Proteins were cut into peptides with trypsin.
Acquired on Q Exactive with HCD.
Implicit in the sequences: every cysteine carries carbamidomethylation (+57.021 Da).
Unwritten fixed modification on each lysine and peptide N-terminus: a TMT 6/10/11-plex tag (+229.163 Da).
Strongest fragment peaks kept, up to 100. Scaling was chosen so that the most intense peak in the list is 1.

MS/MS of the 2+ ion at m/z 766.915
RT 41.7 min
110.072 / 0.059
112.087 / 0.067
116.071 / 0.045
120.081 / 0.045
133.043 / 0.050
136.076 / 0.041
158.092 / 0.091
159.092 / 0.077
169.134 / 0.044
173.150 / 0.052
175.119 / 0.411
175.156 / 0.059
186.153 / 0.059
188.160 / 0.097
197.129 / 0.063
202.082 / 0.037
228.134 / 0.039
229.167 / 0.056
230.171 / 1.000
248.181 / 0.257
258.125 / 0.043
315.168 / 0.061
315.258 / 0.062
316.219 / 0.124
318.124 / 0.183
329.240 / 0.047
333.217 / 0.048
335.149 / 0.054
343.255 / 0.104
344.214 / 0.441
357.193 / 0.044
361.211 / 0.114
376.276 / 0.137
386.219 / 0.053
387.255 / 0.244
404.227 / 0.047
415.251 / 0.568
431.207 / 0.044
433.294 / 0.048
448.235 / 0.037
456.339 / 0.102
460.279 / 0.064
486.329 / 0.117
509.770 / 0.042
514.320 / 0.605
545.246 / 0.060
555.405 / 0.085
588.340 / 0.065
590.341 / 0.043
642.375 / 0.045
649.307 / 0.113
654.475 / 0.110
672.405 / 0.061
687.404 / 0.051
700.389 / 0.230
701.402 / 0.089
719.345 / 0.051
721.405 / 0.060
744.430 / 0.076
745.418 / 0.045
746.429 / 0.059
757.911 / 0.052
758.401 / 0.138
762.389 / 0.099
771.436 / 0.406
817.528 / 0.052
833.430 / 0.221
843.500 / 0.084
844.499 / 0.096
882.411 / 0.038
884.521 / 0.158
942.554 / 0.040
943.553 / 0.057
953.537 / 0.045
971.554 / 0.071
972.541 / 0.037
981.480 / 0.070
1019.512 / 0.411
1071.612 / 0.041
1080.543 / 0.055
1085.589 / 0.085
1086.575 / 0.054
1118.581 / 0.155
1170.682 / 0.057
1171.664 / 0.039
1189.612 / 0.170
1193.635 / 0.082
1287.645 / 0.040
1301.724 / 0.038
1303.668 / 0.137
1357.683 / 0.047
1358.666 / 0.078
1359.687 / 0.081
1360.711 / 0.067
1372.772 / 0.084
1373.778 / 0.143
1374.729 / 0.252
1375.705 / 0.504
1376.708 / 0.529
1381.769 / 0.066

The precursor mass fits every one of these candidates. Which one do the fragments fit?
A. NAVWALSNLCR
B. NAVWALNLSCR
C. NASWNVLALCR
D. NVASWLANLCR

Final answer: A, NAVWALSNLCR.

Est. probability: 99%
Peak assignments:
112.087 imm(R-NH3)
133.043 imm(C(cam))
158.092 y1-NH3
159.092 imm(W)
175.119 y1
202.082 int(SN)
228.134 int(NL)
230.171 whole tag
258.125 int(WA)
315.168 int(LSN)
316.219 a1
318.124 y2-NH3
335.149 y2
344.214 b1
357.193 int(AVW)
387.255 a2
415.251 b2
431.207 y3-NH3
448.235 y3
486.329 a3
514.320 b3
545.246 y4-NH3
649.307 y5
757.911 precursor-H2O(2+)
758.401 precursor-NH3(2+)
762.389 y6
771.436 b5
833.430 y7
884.521 b6
943.553 a7
953.537 b7-H2O
971.554 b7
1019.512 y8
1085.589 b8
1118.581 y9
1189.612 y10